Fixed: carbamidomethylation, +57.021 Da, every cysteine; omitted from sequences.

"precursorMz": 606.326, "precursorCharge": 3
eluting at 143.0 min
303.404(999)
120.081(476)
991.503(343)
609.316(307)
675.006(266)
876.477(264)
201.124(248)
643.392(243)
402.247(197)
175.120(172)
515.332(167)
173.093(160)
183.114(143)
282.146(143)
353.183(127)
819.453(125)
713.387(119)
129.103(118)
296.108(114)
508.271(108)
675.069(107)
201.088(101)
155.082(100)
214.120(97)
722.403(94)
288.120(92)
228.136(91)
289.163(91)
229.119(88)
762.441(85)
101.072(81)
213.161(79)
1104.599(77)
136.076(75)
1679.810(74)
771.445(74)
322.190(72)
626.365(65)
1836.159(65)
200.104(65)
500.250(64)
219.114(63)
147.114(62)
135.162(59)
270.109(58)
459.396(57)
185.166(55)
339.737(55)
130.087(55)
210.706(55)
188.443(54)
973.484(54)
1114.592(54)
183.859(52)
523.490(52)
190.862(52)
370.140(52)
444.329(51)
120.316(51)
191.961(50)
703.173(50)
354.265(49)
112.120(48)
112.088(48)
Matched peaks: Imm-R-NH3 112.088 | Imm-F 120.081 | a2 173.093 | y1 175.120 | b2 201.088 | b3-H2O 270.109 | b3 288.120 | y2 322.190 | y3 508.271 | y4 609.316 | b7 713.387 | y5 722.403 | y6 819.453 | y7 876.477 | y8-H2O 973.484 | y8 991.503 | y9 1104.599
ID: AESVLNVIDGPITWFR, 99%
Modifications: none; Elemental formula: C84H129N21O24; Cleavages seen: 11 of 15; Measured neutral mass: 1815.956 Da; Order not shown by the fragments: A1-E2, V4-V7

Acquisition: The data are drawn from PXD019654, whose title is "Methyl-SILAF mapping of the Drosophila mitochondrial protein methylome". Derived from Drosophila melanogaster. Digestion: trypsin. Ions fragmented via HCD.